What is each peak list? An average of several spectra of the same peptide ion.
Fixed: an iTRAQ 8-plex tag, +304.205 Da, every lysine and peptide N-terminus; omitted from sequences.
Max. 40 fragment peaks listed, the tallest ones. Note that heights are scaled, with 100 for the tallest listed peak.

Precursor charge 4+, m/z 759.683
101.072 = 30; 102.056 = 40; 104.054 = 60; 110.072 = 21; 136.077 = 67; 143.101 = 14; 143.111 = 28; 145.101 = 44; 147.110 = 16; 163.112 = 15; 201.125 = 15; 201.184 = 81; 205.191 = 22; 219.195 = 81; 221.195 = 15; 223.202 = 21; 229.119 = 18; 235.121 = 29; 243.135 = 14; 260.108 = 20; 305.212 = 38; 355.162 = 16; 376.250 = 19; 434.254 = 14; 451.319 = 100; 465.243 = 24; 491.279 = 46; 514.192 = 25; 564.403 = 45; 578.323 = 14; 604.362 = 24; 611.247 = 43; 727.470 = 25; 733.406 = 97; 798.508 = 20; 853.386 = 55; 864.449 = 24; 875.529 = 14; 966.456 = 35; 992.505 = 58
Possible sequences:
1. ADLEMQIESLKEELAYLK - confident
Modifications: only the fixed ones
Molecular formula: C115[13C]21H227N30[15N]3O41S
Calculated mass: 3034.7029 Da
Matched intensity: 55%
Bonds covered: 10 of 17
Residues whose order the peaks leave open: I7-L14
Labelled peaks:
451.319 → y1+
564.403 → y2+
727.470 → y3+
798.508 → y4+
376.250 → b1+
491.279 → b2+
604.362 → b3+
733.406 → b4+
864.449 → b5+
992.505 → b6+
201.125 → internal-SL
229.119 → internal-DL
243.135 → internal-LE
260.108 → internal-MQ
101.072 → imm Q
102.056 → imm E
104.054 → imm M
136.077 → imm Y
305.212 → intact tag

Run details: Species sampled: Escherichia coli. Fragmentation technique: HCD.